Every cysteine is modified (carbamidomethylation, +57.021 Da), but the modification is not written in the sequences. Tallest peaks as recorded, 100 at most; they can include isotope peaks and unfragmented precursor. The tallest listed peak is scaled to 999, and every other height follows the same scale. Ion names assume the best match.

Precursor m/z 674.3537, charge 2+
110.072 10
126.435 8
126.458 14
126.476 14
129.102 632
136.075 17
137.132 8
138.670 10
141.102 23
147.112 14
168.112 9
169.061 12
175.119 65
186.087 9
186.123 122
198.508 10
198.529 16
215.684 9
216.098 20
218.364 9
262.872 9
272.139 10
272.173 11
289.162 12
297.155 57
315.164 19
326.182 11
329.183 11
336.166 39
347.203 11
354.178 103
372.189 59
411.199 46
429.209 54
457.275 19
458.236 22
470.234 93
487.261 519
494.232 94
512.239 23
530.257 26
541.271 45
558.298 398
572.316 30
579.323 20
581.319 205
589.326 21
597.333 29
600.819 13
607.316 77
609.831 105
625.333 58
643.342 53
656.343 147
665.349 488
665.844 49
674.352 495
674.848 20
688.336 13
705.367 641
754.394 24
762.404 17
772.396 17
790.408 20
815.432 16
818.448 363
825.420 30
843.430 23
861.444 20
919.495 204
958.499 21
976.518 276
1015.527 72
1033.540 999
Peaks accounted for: y1 +R (175.119), y2 +N (289.162), y4 +PT (487.261), y5 +A (558.298), y6 +F (705.367), y7 +L (818.448), y8 +T (919.495), y9 +G (976.518), y10 +G (1033.540), y11++ +K (581.319), y12++ +G (609.831), b3 +EGK (315.164), b4 +G (372.189), b5 +G (429.209), b6 +T (530.257), b7 +L (643.342), b8 +F (790.408), b9 +A (861.444), b10 +P (958.499), y2-NH3 (272.139), y4-NH3 (470.234), y5-NH3 (541.271), y6-NH3 (688.336), y10-H2O (1015.527), y11-H2O++ (572.316), y12-H2O++ (600.819), b2-H2O (169.061), b3-H2O (297.155), b4-H2O (354.178), b5-H2O (411.199), b6-H2O (512.239), b7-H2O (625.333), b8-H2O (772.396), b9-H2O (843.430), precursor-H2O++ (665.349), precursor++ (674.352), internal GK (186.123), internal TN (216.098), internal GGTL (329.183), precursor-H2O++ M+1 (665.844), precursor++ M+1 (674.848)
Top candidate: EGKGGTLFAPTNR
Reliability: high, 99%
Modifications: none; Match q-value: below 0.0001; Observed mass: 1346.693 Da; Order taken from the database: none

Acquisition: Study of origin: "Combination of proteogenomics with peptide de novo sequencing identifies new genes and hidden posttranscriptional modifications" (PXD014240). This one is from Sordaria macrospora. Experimental condition: strain: R19027 (wild type); genotype: wild type; genome: PRJNA391581; material: mycelium; time: 7 days; medium: BMM liquid medium; method: trypsin digestion, pH 8. Protease: trypsin.